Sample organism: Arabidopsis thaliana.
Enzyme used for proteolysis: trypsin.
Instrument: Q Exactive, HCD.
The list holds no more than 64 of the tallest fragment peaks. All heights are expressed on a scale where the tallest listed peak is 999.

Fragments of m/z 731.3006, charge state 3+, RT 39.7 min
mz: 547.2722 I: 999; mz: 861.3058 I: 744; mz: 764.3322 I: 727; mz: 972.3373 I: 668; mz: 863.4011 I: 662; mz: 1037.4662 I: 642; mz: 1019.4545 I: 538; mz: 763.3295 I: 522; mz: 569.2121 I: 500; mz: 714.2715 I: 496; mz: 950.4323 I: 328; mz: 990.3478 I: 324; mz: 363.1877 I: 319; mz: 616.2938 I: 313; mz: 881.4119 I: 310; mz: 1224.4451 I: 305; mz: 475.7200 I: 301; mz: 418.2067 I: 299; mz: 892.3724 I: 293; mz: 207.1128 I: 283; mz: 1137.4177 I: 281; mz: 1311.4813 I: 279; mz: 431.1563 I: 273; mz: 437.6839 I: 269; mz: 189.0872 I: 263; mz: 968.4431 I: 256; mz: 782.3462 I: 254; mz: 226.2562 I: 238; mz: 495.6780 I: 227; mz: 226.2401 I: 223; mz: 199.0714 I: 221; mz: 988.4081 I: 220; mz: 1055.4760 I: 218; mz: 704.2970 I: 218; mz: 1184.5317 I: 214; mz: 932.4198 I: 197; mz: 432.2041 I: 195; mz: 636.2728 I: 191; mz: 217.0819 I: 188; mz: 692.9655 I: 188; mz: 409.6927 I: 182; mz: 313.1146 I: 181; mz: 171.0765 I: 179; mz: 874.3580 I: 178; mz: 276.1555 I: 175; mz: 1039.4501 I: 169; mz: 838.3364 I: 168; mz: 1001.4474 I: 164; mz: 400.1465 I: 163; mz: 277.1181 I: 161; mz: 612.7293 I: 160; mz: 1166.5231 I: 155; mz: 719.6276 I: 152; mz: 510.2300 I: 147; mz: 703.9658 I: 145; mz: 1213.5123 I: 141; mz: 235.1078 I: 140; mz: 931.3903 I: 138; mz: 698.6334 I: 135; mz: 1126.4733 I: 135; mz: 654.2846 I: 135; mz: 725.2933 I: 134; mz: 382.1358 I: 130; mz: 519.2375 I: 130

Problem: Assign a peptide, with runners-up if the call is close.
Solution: ESNSVHQVSSFEM(ox)S(ph)PSSEK
Confidence: 0.95
Next best: none

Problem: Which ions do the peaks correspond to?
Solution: 189.0872 (a_2), 199.0714 (b_2-H2O), 207.1128 (int SF-CO), 217.0819 (b_2), 235.1078 (int SF), 276.1555 (y_2), 277.1181 (int FE), 313.1146 (b_3-H2O), 363.1877 (y_3), 400.1465 (b_4-H2O), 431.1563 (y_7++), 432.2041 (y_4-H2O), 475.7200 (b_9-H2O++), 495.6780 (y_8++), 519.2375 (b_10-H2O++), 547.2722 (y_5), 569.2121 (y_9++), 612.7293 (y_10++), 616.2938 (y_6-H3PO4), 636.2728 (b_6-H2O), 654.2846 (b_6), 714.2715 (y_6), 725.2933 (precursor-H2O+++), 763.3295 (y_7-H3PO4), 764.3322 (b_7-H2O), 782.3462 (b_7), 838.3364 (y_14++), 861.3058 (y_7), 863.4011 (b_8-H2O), 881.4119 (b_8), 892.3724 (y_8-H3PO4), 931.3903 (y_16++), 950.4323 (b_9-H2O), 968.4431 (b_9), 972.3373 (y_8-H2O), 988.4081 (y_17++), 990.3478 (y_8), 1037.4662 (b_10-H2O), 1039.4501 (y_9-H3PO4), 1055.4760 (b_10), 1126.4733 (y_10-H3PO4), 1137.4177 (y_9), 1184.5317 (b_11-H2O), 1213.5123 (y_11-H3PO4), 1224.4451 (y_10), 1311.4813 (y_11)